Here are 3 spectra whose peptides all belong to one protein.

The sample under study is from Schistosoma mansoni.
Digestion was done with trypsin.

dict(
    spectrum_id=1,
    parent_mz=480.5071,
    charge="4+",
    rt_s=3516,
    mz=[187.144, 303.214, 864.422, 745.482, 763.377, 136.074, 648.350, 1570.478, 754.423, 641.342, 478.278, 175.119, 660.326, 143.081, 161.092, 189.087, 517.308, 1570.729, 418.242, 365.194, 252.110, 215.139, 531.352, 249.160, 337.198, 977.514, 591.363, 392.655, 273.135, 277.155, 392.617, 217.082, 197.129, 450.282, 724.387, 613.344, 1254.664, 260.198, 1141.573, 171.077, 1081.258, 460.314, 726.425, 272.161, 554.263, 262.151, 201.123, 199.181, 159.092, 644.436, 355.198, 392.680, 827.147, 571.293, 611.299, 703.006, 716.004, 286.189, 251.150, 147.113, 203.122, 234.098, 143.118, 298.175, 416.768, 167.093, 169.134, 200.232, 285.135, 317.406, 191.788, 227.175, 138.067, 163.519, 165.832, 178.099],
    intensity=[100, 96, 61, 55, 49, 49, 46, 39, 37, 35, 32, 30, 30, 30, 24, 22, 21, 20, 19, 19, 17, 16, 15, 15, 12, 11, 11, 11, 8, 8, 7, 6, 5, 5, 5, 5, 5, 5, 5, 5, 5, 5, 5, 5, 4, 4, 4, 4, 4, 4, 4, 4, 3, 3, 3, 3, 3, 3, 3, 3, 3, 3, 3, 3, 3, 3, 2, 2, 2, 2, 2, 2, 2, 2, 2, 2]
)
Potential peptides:
1) STIGGHLLYLTDMVDKR: confident, 99%
Ion assignments: 136.074 (Y immonium), 161.092 (a2), 171.077 (b2-H2O), 175.119 (y1), 189.087 (b2), 252.110 (GGH internal), 272.161 (TIG internal), 286.189 (y2-NH3), 303.214 (y2), 365.194 (IGGH internal), 418.242 (y3), 517.308 (y4), 648.350 (y5), 763.377 (y6), 864.422 (y7), 977.514 (y8)

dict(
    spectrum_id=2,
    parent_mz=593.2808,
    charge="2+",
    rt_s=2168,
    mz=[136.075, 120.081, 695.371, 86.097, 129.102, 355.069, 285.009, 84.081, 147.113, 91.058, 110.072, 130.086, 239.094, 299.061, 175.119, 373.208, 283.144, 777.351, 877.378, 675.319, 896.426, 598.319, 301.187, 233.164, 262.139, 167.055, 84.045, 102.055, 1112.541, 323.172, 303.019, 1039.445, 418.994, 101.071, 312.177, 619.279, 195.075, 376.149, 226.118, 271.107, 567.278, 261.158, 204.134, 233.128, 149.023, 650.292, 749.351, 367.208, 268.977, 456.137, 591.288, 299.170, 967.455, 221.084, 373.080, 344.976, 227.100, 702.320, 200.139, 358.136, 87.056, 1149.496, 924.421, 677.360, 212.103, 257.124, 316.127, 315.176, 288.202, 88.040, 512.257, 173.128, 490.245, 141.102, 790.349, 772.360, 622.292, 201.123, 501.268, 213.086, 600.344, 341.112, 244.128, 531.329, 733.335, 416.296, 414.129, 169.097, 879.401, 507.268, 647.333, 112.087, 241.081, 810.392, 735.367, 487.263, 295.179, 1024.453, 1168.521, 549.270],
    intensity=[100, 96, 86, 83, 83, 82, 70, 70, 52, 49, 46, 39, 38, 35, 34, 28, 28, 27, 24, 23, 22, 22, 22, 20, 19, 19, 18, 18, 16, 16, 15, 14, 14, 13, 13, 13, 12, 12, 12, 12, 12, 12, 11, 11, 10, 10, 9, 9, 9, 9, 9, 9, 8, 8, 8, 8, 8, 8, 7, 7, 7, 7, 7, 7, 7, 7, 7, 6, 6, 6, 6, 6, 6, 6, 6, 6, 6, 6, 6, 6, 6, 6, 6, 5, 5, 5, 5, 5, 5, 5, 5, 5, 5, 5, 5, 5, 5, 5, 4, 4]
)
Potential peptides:
1) RGEFETGFDK: confident, 99%
Ion assignments: 84.045 (E-H2O immonium), 84.081 (K-NH3 immonium), 88.040 (D immonium), 102.055 (E immonium), 112.087 (R-NH3 immonium), 120.081 (F immonium), 129.102 (y1-H2O), 130.086 (y1-NH3), 147.113 (y1), 244.128 (y2-H2O), 262.139 (y2), 315.176 (a3), 490.245 (b4), 549.270 (y5-H2O), 567.278 (y5), 591.288 (a5), 619.279 (b5), 702.320 (b6-H2O), 749.351 (a7), 777.351 (b7), 896.426 (a8), 924.421 (b8), 1039.445 (b9)

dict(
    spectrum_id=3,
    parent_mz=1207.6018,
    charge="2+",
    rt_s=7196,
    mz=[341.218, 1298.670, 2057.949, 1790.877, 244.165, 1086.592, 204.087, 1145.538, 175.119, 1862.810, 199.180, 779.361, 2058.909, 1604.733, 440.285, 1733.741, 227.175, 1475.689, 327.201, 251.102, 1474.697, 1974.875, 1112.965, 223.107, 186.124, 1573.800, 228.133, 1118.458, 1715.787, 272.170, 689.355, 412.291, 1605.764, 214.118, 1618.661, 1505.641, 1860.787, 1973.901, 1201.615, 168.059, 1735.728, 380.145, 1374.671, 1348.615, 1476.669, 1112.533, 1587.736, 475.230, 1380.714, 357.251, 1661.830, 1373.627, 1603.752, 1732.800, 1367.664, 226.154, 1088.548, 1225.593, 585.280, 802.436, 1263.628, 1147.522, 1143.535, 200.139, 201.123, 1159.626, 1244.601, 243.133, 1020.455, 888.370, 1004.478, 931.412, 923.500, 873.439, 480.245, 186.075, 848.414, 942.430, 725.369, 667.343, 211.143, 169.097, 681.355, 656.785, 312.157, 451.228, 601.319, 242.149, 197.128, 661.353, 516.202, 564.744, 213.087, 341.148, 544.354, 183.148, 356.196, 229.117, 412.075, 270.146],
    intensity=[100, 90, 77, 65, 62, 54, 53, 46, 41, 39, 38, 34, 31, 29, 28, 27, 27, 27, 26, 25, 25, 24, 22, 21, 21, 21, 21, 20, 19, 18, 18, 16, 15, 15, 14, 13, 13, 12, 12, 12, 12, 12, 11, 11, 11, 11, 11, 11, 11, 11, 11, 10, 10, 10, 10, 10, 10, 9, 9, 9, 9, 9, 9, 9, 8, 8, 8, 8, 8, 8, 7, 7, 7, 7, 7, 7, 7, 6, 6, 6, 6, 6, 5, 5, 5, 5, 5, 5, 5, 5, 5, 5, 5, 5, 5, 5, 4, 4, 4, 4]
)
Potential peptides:
1) LINVLEEETEVGSERDEDLPK: confident, 99%
Ion assignments: 199.180 (a2), 226.154 (y2-H2O), 227.175 (b2), 244.165 (y2), 327.201 (INV internal), 341.218 (b3), 357.251 (y3), 412.291 (a4), 440.285 (b4), 516.202 (RDED internal), 601.319 (y5), 931.412 (y16 2+), 1020.455 (b18-H2O 2+), 1145.538 (y10), 1244.601 (y11), 1373.627 (y12), 1474.697 (y13), 1475.689 (y13 13C), 1603.752 (y14), 1715.787 (y15-NH3), 1732.800 (y15), 1974.875 (y17), 2057.949 (b18)

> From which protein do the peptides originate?
Tr-type G domain-containing protein (G4V5Z8).

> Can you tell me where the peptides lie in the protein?
LINVLEEETEVGSERDEDLPK (57-77), STIGGHLLYLTDMVDKR (102-118), RGEFETGFDK (201-210).

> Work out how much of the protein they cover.
The coverage comes to 48 of 517 residues, or 9%.